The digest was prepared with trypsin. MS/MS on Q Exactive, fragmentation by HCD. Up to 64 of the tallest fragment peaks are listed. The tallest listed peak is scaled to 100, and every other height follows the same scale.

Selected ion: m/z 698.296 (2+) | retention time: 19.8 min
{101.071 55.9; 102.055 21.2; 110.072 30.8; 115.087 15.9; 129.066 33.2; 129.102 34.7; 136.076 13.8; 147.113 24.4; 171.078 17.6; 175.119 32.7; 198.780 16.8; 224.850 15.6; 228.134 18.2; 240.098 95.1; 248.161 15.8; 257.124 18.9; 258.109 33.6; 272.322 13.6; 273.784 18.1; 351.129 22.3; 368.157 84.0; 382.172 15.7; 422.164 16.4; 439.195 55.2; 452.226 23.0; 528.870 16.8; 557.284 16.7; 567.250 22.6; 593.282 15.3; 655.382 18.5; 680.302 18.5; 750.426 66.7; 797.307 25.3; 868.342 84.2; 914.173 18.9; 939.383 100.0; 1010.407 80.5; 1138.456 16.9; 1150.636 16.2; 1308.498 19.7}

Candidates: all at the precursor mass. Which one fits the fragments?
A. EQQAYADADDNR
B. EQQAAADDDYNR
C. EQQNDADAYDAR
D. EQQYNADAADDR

Option B. Matched ions (b and y): 5 for A, 9 for B, 4 for C and 4 for D.

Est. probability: 90%
Marked peaks: 101.071 = Q immonium, 102.055 = a1, 136.076 = Y immonium, 175.119 = y1, 240.098 = b2-H2O, 257.124 = int. QQ, 258.109 = b2, 368.157 = b3-H2O, 439.195 = b4-H2O, 452.226 = y3, 567.250 = y4, 797.307 = y6, 868.342 = y7, 939.383 = y8, 1010.407 = y9, 1138.456 = y10